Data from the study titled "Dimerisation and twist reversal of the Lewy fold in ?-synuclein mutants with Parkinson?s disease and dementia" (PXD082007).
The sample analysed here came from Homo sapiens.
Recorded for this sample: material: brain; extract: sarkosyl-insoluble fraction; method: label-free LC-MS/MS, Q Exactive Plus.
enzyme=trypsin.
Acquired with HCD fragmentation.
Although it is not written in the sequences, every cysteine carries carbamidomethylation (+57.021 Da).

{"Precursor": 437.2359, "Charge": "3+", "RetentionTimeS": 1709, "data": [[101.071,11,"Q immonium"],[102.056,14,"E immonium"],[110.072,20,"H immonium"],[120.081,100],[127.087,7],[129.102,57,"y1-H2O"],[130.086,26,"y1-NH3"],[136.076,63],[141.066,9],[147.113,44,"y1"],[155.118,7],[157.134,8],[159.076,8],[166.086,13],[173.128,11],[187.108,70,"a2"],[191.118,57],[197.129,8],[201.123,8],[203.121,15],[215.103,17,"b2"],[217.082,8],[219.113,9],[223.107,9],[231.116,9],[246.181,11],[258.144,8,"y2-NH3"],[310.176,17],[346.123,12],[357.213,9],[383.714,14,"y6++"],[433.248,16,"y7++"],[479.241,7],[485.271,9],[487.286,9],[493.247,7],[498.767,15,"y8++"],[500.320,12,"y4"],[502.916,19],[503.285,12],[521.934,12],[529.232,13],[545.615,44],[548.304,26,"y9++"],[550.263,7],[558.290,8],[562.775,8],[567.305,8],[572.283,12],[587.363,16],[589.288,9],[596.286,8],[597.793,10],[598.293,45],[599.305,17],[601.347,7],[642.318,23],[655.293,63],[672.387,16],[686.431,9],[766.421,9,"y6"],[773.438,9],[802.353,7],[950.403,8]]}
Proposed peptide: DVVMVHEPKQK
Chance of being right: 99%
Mods: none
Chemical formula: C57H96N16O17S
Calculated mass: 1308.6860 Da
Precursor error: -0.1 ppm
Intensity explained: 30%
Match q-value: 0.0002
Source protein: Kinesin-like protein KIF2A (KIF2A, O00139)
Position in protein: 252-262
Measured neutral mass: 1308.686 Da